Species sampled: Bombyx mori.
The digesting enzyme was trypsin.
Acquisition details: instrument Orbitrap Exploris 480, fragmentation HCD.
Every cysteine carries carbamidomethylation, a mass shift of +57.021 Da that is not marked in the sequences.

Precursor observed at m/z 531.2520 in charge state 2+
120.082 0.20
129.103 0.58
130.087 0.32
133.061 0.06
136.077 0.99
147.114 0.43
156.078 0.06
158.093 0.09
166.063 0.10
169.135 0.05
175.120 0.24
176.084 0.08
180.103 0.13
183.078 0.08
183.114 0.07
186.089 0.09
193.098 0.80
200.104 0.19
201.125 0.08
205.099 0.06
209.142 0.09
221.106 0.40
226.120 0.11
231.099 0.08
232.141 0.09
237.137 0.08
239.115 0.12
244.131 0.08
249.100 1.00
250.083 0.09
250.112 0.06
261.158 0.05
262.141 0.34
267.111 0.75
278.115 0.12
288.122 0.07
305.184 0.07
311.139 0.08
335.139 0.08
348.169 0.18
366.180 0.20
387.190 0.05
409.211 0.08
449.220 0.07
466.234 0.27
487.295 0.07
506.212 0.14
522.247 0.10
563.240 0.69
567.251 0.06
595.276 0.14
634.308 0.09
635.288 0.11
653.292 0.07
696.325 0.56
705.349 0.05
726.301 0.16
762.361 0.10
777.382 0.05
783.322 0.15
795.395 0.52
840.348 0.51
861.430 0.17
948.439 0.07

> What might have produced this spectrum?
EHVTEGFDK, probability 0.99

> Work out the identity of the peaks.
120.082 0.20 imm(F)
129.103 0.58 y1-H2O
130.087 0.32 y1-NH3
133.061 0.06 unknown
136.077 0.99 unknown
147.114 0.43 y1
156.078 0.06 unknown
158.093 0.09 unknown
166.063 0.10 unknown
169.135 0.05 unknown
175.120 0.24 unknown
176.084 0.08 unknown
180.103 0.13 unknown
183.078 0.08 unknown
183.114 0.07 internal VT-H2O
186.089 0.09 unknown
193.098 0.80 unknown
200.104 0.19 unknown
201.125 0.08 internal VT
205.099 0.06 internal GF
209.142 0.09 internal HV-CO
221.106 0.40 unknown
226.120 0.11 unknown
231.099 0.08 internal TE
232.141 0.09 unknown
237.137 0.08 internal HV
239.115 0.12 a2
244.131 0.08 y2-H2O
249.100 1.00 b2-H2O
250.083 0.09 unknown
250.112 0.06 unknown
261.158 0.05 unknown
262.141 0.34 y2
267.111 0.75 b2
278.115 0.12 unknown
288.122 0.07 internal TEG
305.184 0.07 unknown
311.139 0.08 unknown
335.139 0.08 unknown
348.169 0.18 b3-H2O
366.180 0.20 b3
387.190 0.05 internal VTEG
409.211 0.08 y3
449.220 0.07 b4-H2O
466.234 0.27 y4
487.295 0.07 unknown
506.212 0.14 unknown
522.247 0.10 p-H2O^2+
563.240 0.69 unknown
567.251 0.06 unknown
595.276 0.14 y5
634.308 0.09 unknown
635.288 0.11 b6-H2O
653.292 0.07 b6
696.325 0.56 y6
705.349 0.05 unknown
726.301 0.16 unknown
762.361 0.10 unknown
777.382 0.05 y7-H2O
783.322 0.15 unknown
795.395 0.52 y7
840.348 0.51 unknown
861.430 0.17 unknown
948.439 0.07 unknown

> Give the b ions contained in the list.
b2, b3 and b6.

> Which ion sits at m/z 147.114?
m/z 147.114 is due to y1, that is, the last residue (K), charge 1+.

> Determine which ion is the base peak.
The ion observed at m/z 249.100 is b2-H2O. It represents the first 2 residues (EH), charge 1+ after loss of water.

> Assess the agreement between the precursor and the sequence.
The theoretical value, m/z 531.2485, yields a relative error of +6.5 ppm.